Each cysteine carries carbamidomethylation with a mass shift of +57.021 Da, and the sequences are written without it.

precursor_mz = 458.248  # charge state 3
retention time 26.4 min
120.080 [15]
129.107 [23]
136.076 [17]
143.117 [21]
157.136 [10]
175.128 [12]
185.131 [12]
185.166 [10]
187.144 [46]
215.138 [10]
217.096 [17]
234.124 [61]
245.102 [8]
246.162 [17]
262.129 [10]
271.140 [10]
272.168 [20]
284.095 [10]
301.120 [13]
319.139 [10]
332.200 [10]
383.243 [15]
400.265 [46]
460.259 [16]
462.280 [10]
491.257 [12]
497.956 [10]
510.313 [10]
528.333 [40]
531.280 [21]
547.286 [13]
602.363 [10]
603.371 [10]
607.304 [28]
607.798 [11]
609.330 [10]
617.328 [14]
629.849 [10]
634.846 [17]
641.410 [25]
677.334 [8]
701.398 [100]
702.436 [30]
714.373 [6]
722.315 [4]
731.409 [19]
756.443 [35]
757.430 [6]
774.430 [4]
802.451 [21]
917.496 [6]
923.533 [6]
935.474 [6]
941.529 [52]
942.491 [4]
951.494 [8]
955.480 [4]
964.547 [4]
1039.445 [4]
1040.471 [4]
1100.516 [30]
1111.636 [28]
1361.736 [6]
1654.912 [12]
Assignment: NFGIGQDIQPKR
Certainty: confident
Calculated mass: 1371.7259 Da
Share of listed intensity explained: 31%
Bonds covered: 8 of 11
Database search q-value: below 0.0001
Residues whose order the peaks leave open: G5-Q6, P10-R12
Assignments:
120.080 [15] = immonium F
129.107 [23] = unassigned
136.076 [17] = unassigned
143.117 [21] = unassigned
157.136 [10] = unassigned
175.128 [12] = unassigned
185.131 [12] = unassigned
185.166 [10] = unassigned
187.144 [46] = unassigned
215.138 [10] = unassigned
217.096 [17] = unassigned
234.124 [61] = a2
245.102 [8] = unassigned
246.162 [17] = unassigned
262.129 [10] = unassigned
271.140 [10] = unassigned
272.168 [20] = unassigned
284.095 [10] = unassigned
301.120 [13] = unassigned
319.139 [10] = b3
332.200 [10] = unassigned
383.243 [15] = y3-NH3
400.265 [46] = y3
460.259 [16] = unassigned
462.280 [10] = unassigned
491.257 [12] = unassigned
497.956 [10] = unassigned
510.313 [10] = unassigned
528.333 [40] = y4
531.280 [21] = unassigned
547.286 [13] = unassigned
602.363 [10] = unassigned
603.371 [10] = unassigned
607.304 [28] = unassigned
607.798 [11] = unassigned
609.330 [10] = unassigned
617.328 [14] = unassigned
629.849 [10] = y11(2+)
634.846 [17] = unassigned
641.410 [25] = y5
677.334 [8] = unassigned
701.398 [100] = unassigned
702.436 [30] = unassigned
714.373 [6] = unassigned
722.315 [4] = unassigned
731.409 [19] = unassigned
756.443 [35] = y6
757.430 [6] = unassigned
774.430 [4] = unassigned
802.451 [21] = unassigned
917.496 [6] = unassigned
923.533 [6] = unassigned
935.474 [6] = unassigned
941.529 [52] = y8
942.491 [4] = unassigned
951.494 [8] = unassigned
955.480 [4] = b9-H2O
964.547 [4] = unassigned
1039.445 [4] = unassigned
1040.471 [4] = unassigned
1100.516 [30] = unassigned
1111.636 [28] = y10
1361.736 [6] = unassigned
1654.912 [12] = unassigned

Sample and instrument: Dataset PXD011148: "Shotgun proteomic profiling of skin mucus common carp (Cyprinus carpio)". Origin (species): Cyprinus carpio. Conditions of this sample: material: skin mucus; treatment: Ichthyophthirius multifiliis exposure by cohabitation; time: 1 day post-exposure; group: exposed 1 day. The digestion used trypsin. The instrument used was TripleTOF 5600.